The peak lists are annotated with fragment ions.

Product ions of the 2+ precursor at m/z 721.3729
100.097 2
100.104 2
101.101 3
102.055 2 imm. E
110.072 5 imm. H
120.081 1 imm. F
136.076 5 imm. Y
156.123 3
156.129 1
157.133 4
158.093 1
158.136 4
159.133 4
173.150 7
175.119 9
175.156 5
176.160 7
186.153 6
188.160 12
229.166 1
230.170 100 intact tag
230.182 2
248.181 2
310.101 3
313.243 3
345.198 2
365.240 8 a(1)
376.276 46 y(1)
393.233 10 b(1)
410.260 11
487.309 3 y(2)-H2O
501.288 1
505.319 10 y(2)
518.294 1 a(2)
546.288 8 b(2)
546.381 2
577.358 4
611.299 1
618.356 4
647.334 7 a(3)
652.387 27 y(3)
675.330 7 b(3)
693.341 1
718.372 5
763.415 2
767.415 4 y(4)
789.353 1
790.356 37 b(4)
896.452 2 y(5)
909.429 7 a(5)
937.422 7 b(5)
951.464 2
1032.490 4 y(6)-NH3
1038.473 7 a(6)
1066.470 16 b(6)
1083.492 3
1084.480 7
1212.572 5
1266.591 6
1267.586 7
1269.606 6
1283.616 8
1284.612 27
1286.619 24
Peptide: (+229.16)-YH(+15.99)EDFEK(+229.16) (0.90)
Modifications: a TMT 6/10/11-plex tag on the N-terminus, oxidation on H2 and a TMT 6/10/11-plex tag on K7
Elemental formula: C60[13C]8H98N12[15N]2O20
Calculated mass: 1440.7291 Da
Mass error: +1.5 ppm
Backbone bonds with an ion: 6 of 6
Measured neutral mass: 1440.731 Da
Order not fixed by the main ion series: none

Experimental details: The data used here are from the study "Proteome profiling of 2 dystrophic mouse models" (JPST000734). This one is from Mus musculus. Muscle cryosections lysed in SDS, filter-aided digestion with trypsin, TMT10plex labelling, IPG-IEF pH 3.7-4.9 peptide fractionation; nanoLC C18 with DMSO/formic acid gradient, Q Exactive data-dependent top-5 HCD. Sample conditions: strain: C57BL/6 background; material: tibialis anterior muscle; health: mixed: healthy and Duchenne muscular dystrophy models; time: 16 weeks of age; multiplexed genotypes: wild type, mdx, mdx52 (3 mice each); fraction: IEF fraction 29. Digested with trypsin. Fragmentation: HCD; instrument: Q Exactive.